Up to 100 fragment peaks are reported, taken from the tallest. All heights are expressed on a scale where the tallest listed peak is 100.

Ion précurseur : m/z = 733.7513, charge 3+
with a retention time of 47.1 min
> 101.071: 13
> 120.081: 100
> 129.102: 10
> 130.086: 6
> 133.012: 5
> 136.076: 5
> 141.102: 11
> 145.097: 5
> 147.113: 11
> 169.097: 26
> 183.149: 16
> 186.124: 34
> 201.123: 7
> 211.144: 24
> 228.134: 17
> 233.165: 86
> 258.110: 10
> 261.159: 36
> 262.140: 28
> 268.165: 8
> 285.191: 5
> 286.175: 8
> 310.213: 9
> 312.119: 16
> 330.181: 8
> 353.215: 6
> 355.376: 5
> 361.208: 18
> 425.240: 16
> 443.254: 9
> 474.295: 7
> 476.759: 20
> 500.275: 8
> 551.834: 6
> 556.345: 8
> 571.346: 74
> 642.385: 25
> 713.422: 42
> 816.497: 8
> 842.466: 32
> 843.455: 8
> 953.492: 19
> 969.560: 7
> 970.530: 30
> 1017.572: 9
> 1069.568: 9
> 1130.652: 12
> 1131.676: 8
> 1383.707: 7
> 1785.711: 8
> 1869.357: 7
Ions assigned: 147.113 is y1 +K | 262.140 is y2 +D | 361.208 is y3 +V | 474.295 is y4 +L | 571.346 is y5 +P | 286.175 is y5^2 | 642.385 is y6 +A | 713.422 is y7 +A | 842.466 is y8 +E | 970.530 is y9 +Q | 1069.568 is y10 +V | 261.159 is b2 +FL | 816.497 is b7 | 1017.572 is b10 +GSG | 1130.652 is b11 +L | 969.560 is b19^2 | 129.102 is y1-18 | 130.086 is y1-17 | 953.492 is y9-17 | 476.759 is y9-18^2 | 330.181 is b3-18 | 500.275 is b10-18^2 | 233.165 is a2 | 141.102 is int AP-28 | 169.097 is int AP | 183.149 is int PL-28 | 201.123 is int LS | 211.144 is int PL | 228.134 is int VQ | 258.110 is int QE | 285.191 is int VK[+57.0215] | 310.213 is int PLV | 353.215 is int AAPL | 425.240 is int PLVD | 101.071 is imm(Q) | 120.081 is imm(F)
Top candidate: FLSAVK[+57.0215]IGSGLVQEAAPLVDK [65%]
Neutral mass: 2198.232 Da

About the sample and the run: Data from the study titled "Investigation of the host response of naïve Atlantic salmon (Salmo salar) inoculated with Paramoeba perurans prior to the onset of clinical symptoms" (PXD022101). The material is from Salmo salar. Protease for the digest: trypsin. The mass spectrometer used was Q Exactive, with HCD as the fragmentation method.